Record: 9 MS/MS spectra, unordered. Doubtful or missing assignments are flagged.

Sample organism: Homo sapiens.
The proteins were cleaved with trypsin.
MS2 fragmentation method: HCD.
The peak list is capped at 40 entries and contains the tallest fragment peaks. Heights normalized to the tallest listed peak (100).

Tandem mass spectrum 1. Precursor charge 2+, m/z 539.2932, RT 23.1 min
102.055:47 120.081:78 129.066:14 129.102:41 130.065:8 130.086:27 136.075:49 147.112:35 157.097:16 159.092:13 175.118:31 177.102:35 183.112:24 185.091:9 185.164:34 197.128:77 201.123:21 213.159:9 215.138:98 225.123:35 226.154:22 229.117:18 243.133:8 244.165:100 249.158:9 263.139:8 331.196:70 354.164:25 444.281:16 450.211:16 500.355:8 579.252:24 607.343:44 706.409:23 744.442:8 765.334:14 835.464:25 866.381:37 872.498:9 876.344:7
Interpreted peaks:
| m/z | ion |
|---|---|
| 147.112 | y1 |
| 244.165 | y2 |
| 331.196 | y3 |
| 444.281 | y4 |
| 607.343 | y5 |
| 706.409 | y6 |
| 243.133 | b2 |
| 129.102 | y1-H2O |
| 130.086 | y1-NH3 |
| 226.154 | y2-H2O |
| 225.123 | b2-H2O |
| 354.164 | b3-H2O |
| 102.055 | a1 |
| 215.138 | a2 |
| 157.097 | int. SP-CO |
| 183.112 | int. IS-H2O |
| 185.091 | int. SP |
| 201.123 | int. IS |
| 229.117 | int. Q(deam)V |
| 263.139 | int. VY |
| 136.075 | Y immonium |
Top candidate: ELQ(deam)VYISPK (0.99)
PTMs: deamidation on Q3
Observed mass: 1076.572 Da
Probable second peptide in the scan: VLTWESGMR/2 at m/z 539.77, with y1 175.118, b2 213.159, y4 450.211, y5 579.252, y6 765.334, y7 866.381

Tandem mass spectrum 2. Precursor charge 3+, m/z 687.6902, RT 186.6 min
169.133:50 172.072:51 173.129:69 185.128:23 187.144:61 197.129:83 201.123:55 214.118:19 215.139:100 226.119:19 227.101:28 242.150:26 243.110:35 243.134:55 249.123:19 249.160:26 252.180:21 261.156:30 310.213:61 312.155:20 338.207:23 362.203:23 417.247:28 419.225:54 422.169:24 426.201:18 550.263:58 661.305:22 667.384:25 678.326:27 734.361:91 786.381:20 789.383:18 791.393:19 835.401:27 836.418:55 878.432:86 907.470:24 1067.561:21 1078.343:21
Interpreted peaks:
| m/z | ion |
|---|---|
| 261.156 | y2 |
| 362.203 | y3 |
| 419.225 | y4 |
| 550.263 | y5 |
| 678.326 | y6 |
| 878.432 | y8 |
| 215.139 | b2 |
| 197.129 | b2-H2O |
| 310.213 | b3-H2O |
| 187.144 | a2 |
| 173.129 | int. IS-CO |
| 201.123 | int. IS |
| 226.119 | int. QP |
| 242.150 | int. LQ |
| 312.155 | int. PVD |
Top candidate: LTLQPVDN(deam)STISLQMGTNK (0.55); LTLQ(deam)PVDNSTISLQMGTNK (0.30)
The doubt is over which residue is modified.
Observed mass: 2060.049 Da

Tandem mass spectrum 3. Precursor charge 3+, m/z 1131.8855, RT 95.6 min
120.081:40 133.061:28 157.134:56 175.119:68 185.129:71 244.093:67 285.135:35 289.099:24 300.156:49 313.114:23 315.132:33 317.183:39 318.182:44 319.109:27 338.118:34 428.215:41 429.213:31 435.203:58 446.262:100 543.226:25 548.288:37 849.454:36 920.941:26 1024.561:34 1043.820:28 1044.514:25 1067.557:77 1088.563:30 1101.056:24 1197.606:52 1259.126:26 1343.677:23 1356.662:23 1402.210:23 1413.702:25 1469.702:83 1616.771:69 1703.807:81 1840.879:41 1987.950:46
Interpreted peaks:
| m/z | ion |
|---|---|
| 175.119 | y1 |
| 435.203 | y3 |
| 548.288 | y4 |
| 849.454 | y7 |
| 1197.606 | y11 |
| 1469.702 | y15 |
| 1616.771 | y16 |
| 1703.807 | y17 |
| 185.129 | b2 |
| 157.134 | a2 |
| 318.182 | int. GFL |
| 120.081 | F immonium |
Top candidate: LAEQC(cam)GGLQGFLIFRSFGGGTGSGFTSLLMER (0.90)
PTMs: carbamidomethylation on C5
Observed mass: 3392.635 Da

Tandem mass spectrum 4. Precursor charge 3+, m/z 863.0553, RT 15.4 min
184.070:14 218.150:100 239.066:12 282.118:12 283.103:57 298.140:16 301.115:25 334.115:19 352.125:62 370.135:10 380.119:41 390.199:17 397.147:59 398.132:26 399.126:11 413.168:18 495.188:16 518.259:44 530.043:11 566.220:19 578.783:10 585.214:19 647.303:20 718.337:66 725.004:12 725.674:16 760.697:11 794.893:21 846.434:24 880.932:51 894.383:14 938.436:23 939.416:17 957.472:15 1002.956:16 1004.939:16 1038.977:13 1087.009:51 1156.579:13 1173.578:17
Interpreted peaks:
| m/z | ion |
|---|---|
| 218.150 | y2 |
| 390.199 | y4 |
| 518.259 | y6 |
| 647.303 | y7 |
| 718.337 | y8 |
| 846.434 | y9 |
| 1173.578 | y12 |
| 794.893 | y16²⁺ |
| 880.932 | y18²⁺ |
| 938.436 | y19²⁺ |
| 1002.956 | y20²⁺ |
| 1087.009 | y22²⁺ |
| 301.115 | b3 |
| 957.472 | y10-NH3 |
| 1156.579 | y12-NH3 |
| 578.783 | y12-NH3²⁺ |
| 283.103 | b3-H2O |
| 397.147 | b4-H2O |
| 398.132 | b4-NH3 |
| 495.188 | b5-NH3 |
| 566.220 | b6-NH3 |
| 298.140 | int. PAE |
| 413.168 | int. PAEN(deam) |
| 585.214 | int. PAEN(deam)GD |
Top candidate: EGNNPAEN(deam)GDAKTDQAQKAEGAGDAK (0.99)
PTMs: deamidation on N8
Observed mass: 2586.144 Da

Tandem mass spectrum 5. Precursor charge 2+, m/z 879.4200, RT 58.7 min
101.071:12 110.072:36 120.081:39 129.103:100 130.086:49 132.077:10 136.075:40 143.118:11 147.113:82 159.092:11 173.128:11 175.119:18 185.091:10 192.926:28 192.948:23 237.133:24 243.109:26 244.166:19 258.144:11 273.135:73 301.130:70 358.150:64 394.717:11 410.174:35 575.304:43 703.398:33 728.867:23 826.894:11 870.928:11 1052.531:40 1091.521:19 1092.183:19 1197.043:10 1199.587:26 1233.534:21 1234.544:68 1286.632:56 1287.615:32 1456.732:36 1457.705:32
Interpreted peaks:
| m/z | ion |
|---|---|
| 147.113 | y1 |
| 575.304 | y5 |
| 703.398 | y6 |
| 1052.531 | y9 |
| 1199.587 | y10 |
| 1286.632 | y11 |
| 1456.732 | y13 |
| 728.867 | y13²⁺ |
| 301.130 | b2 |
| 358.150 | b3 |
| 129.103 | y1-H2O |
| 130.086 | y1-NH3 |
| 273.135 | a2 |
| 258.144 | int. GLS |
| 120.081 | F immonium |
| 136.075 | Y immonium |
| 159.092 | W immonium |
Top candidate: NWGLSFYADKPETTK isolated at M+1 (0.90)
PTMs: none
Observed mass: 1756.825 Da (M+1 peak)

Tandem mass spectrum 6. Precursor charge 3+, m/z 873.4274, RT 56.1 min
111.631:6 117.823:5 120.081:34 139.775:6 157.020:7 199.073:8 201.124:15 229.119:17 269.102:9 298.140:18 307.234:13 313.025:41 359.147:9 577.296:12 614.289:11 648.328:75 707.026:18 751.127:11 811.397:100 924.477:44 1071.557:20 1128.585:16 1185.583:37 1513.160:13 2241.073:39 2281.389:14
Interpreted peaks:
| m/z | ion |
|---|---|
| 577.296 | y5 |
| 648.328 | y6 |
| 811.397 | y7 |
| 924.477 | y8 |
| 1071.557 | y9 |
| 1128.585 | y10 |
| 1185.583 | y11 |
| 229.119 | b2 |
| 298.140 | b3-H2O |
| 201.124 | a2 |
| 120.081 | F immonium |
Top candidate: VESISAQLEEASSTGGFLYAQNSTK isolated at M+1 (0.90)
PTMs: none
Observed mass: 2617.260 Da (M+1 peak)

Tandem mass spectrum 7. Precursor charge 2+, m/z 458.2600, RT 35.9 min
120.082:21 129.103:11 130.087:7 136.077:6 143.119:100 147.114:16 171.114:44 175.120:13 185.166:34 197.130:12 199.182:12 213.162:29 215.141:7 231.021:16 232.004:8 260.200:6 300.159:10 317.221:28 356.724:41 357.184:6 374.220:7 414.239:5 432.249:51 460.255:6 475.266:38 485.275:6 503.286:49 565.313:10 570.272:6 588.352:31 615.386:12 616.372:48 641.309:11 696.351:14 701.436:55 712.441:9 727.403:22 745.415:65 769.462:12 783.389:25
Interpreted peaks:
| m/z | ion |
|---|---|
| 147.114 | y1 |
| 260.200 | y2 |
| 317.221 | y3 |
| 432.249 | y4 |
| 503.286 | y5 |
| 616.372 | y6 |
| 745.415 | y7 |
| 171.114 | b2 |
| 300.159 | b3 |
| 129.103 | y1-H2O |
| 130.087 | y1-NH3 |
| 414.239 | y4-H2O |
| 727.403 | y7-H2O |
| 143.119 | a2 |
Top candidate: GLELAN(deam)GIK (0.90)
PTMs: deamidation on N6
Observed mass: 914.505 Da

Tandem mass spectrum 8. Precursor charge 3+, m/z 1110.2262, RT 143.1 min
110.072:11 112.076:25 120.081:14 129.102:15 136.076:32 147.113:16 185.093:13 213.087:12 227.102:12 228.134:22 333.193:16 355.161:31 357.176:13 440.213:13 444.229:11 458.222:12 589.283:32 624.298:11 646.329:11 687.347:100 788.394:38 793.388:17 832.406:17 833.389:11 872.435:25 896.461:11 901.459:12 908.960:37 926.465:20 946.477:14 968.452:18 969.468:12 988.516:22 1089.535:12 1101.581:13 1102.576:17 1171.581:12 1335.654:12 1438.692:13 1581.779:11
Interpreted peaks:
| m/z | ion |
|---|---|
| 147.113 | y1 |
| 333.193 | y2 |
| 687.347 | y5 |
| 788.394 | y6 |
| 988.516 | y8 |
| 1101.581 | y9 |
| 872.435 | y15²⁺ |
| 228.134 | b3 |
| 357.176 | b4 |
| 458.222 | b5 |
| 793.388 | b15²⁺ |
| 129.102 | y1-H2O |
| 444.229 | y3-NH3 |
| 440.213 | b5-H2O |
| 185.093 | int. PS |
| 227.102 | int. PE |
| 355.161 | int. PEQ |
| 136.076 | Y immonium |
| 1102.576 | y9 M+1 |
Top candidate: AGVETTTPSKQSNNK(ac)YAASSYLSLTPEQWK (0.60); AGVETTTPSK(ac)QSNNKYAASSYLSLTPEQWK (0.30)
The doubt is over which residue is modified.
Observed mass: 3327.657 Da

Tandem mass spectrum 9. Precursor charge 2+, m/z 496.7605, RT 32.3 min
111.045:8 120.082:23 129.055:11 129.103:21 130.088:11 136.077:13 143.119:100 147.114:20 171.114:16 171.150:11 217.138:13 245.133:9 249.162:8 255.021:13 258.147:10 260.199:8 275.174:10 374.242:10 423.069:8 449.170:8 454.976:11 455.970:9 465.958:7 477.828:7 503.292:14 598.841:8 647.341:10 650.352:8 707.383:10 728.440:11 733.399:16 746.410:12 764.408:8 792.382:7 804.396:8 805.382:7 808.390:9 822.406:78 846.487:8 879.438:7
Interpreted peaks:
| m/z | ion |
|---|---|
| 147.114 | y1 |
| 275.174 | y2 |
| 374.242 | y3 |
| 503.292 | y4 |
| 650.352 | y5 |
| 707.383 | y6 |
| 822.406 | y7 |
| 171.114 | b2 |
| 129.103 | y1-H2O |
| 130.088 | y1-NH3 |
| 804.396 | y7-H2O |
| 805.382 | y7-NH3 |
| 143.119 | a2 |
| 258.147 | a3 |
| 449.170 | int. N(deam)GFE |
| 120.082 | F immonium |
Top candidate: GIN(deam)GFEVQK (0.99)
PTMs: deamidation on N3
Observed mass: 991.506 Da